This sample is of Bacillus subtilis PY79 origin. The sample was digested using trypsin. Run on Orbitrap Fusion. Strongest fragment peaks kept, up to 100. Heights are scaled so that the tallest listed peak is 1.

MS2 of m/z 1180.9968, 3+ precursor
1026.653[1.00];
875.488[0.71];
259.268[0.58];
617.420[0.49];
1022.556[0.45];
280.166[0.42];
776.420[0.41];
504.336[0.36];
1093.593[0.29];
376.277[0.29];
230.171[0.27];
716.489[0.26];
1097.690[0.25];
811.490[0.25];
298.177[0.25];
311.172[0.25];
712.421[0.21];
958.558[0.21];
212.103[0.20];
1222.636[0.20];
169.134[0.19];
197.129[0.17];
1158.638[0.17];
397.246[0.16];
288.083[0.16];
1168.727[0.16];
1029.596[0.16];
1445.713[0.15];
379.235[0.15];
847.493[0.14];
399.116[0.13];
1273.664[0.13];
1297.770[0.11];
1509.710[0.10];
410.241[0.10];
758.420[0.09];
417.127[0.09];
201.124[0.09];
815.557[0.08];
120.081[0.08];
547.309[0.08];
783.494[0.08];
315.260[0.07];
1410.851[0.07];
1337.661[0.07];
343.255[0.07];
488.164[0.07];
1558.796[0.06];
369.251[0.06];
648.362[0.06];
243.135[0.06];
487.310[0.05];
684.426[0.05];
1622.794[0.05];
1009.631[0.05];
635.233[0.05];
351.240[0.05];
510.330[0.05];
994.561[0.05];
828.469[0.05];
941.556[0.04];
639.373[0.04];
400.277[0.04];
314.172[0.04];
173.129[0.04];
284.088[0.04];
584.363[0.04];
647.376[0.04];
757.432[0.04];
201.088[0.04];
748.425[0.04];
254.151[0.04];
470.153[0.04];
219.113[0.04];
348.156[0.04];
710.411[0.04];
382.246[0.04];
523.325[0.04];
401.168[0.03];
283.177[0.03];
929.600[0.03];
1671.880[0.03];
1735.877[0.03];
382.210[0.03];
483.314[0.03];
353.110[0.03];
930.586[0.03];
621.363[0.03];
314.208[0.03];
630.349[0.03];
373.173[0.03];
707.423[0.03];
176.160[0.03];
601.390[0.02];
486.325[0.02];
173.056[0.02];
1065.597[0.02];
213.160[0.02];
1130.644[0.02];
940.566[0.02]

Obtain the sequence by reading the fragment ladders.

The 3+ precursor at m/z 1180.9968 corresponds to a neutral mass of 3539.969 Da.

y ladder (C-terminus first), start = water + proton (19.018):
y1 376.277: +357.259 = K(+229.16)
y2 504.336: +128.059 = Q
y3 617.420: +113.084 = L/I
y4 716.489: +99.069 = V
y5 815.557: +99.068 = V
y6 929.600: +114.043 = N
y7 1026.653: +97.053 = P
y8 1097.690: +71.037 = A
y9 1168.727: +71.037 = A
y10 1297.770: +129.043 = E
y11 1410.851: +113.081 = L/I
Remainder from the last y ion to MH+: 2130.12 = a stretch of undetermined residues

The b series is read from the N-terminus and starts from a proton (1.007):
b1 343.255: +342.248 = L/I with the terminal +229.16
b2 400.277: +57.022 = G
b3 547.309: +147.032 = M(+15.99)
b4 648.362: +101.053 = T
b5 776.420: +128.058 = Q
b6 875.488: +99.068 = V
b7 1022.556: +147.068 = F
b8 1093.593: +71.037 = A
b9 1222.636: +129.043 = E

Between the cleavages of b 1222.636 and y 1410.851, by the precursor mass: 908.50 = a stretch of undetermined residues

These singly charged ions give only part of the sequence: [TMT6plex]-LGM[Oxidation]TQVFAE{908.50}LEAAPNVVLQK[TMT6plex]. I and L are not distinguished.

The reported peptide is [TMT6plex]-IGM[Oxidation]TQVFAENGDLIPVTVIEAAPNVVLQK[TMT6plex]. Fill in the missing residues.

- NGDLIPVTV: calculated 908.497, observed 908.50
Peptide mass: 3539.968 Da (calculated).

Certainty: confident
Labelled peaks: 120.081 [immonium F] | 169.134 [int(PV-CO)] | 173.056 [int(GD)] | 173.129 [int(VT-CO)] | 197.129 [int(PV)] | 201.088 [int(AE)] | 201.124 [int(VT)] | 212.103 [int(PN)] | 213.160 [int(VI)] | 219.113 [int(FA)] | 230.171 [whole tag] | 243.135 [int(IE)] | 280.166 [int(PVT-H2O)] | 298.177 [int(PVT)] | 311.172 [int(PNV)] | 314.172 [int(IEA)] | 314.208 [int(TVI)] | 315.260 [a1] | 343.255 [b1] | 348.156 [int(FAE)] | 376.277 [y1] | 382.210 [int(APNV)] | 397.246 [int(PVTV)] | 400.277 [b2] | 410.241 [int(PNVV)] | 483.314 [b3-CH4SO] | 486.325 [y2-H2O] | 487.310 [y2-NH3] | 504.336 [y2] | 510.330 [int(PVTVI)] | 523.325 [int(PNVVL)] | 547.309 [b3] | 584.363 [b4-CH4SO] | 617.420 [y3] | 630.349 [b4-H2O] | 639.373 [int(PVTVIE)] | 648.362 [b4] | 712.421 [b5-CH4SO] | 716.489 [y4] | 748.425 [a5] | 776.420 [b5] | 811.490 [b6-CH4SO] | 815.557 [y5] | 847.493 [a6] | 875.488 [b6] | 929.600 [y6] | 958.558 [b7-CH4SO] | 994.561 [a7] | 1009.631 [y7-NH3] | 1022.556 [b7] | 1026.653 [y7] | 1029.596 [b8-CH4SO] | 1065.597 [a8] | 1093.593 [b8] | 1097.690 [y8] | 1158.638 [b9-CH4SO] | 1168.727 [y9] | 1222.636 [b9] | 1297.770 [y10] | 1410.851 [y11]